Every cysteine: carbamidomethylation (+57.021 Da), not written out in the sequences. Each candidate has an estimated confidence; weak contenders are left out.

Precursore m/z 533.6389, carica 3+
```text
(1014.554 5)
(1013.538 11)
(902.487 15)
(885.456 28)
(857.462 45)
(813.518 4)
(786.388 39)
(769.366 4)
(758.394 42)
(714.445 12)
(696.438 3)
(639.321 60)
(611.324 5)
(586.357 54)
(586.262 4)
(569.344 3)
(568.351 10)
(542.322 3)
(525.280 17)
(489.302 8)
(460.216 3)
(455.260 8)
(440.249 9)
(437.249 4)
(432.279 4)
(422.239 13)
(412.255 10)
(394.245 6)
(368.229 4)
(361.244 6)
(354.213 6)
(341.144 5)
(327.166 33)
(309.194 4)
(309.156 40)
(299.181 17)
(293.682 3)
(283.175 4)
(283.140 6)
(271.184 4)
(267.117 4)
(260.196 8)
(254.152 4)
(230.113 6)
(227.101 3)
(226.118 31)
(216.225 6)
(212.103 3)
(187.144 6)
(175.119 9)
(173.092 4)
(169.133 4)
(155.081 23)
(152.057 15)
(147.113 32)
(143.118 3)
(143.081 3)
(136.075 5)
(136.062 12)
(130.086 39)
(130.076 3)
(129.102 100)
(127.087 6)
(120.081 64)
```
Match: AARPENFVKPGATIK
Conf.: 99%
Elemental formula: C72H119N21O20
Theoretical neutral mass: 1597.8940 Da
Matched intensity: 77%
Bonds covered: 12 of 14
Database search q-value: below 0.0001
From protein: Spermidine N(1)-acetyltransferase (speG, B4EY91)
Position in protein: 179-193
Species: Proteus mirabilis
Peaks accounted for:
ion	m/z
y1-H2O	129.10
imm(F)	120.08
b6	639.32
y6	586.36
a8	857.46
a7	758.39
y1-NH3	130.09
b7	786.39
int(PGAT)	327.17
y1	147.11
int(PGA)	226.12
b8	885.46
int(PG)	155.08
b5	525.28
b3	299.18
y7	714.45
int(PGATI)	440.25
y5	489.30
y2	260.20
int(KPGA)	354.21
y3	361.24
int(GAT)	230.11
int(PG-CO)	127.09
b12-NH3^2+	611.32
int(PEN)	341.14
y8	813.52
int(AT)	173.09
y4	432.28
a3	271.18
int(KPG)	283.18
b7-NH3	769.37
b2	143.08
y7-H2O	696.44
int(GAT-H2O)	212.10
int(PE)	227.10
y6^2+	293.68

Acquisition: The study's record names Candida albicans and Proteus mirabilis HI4320. Sample details: strain: HI4320; medium: KBM cell culture medium; treatment: none (unconditioned medium); time: 5 h. Cleavage enzyme: trypsin. Instrument | Q Exactive HF.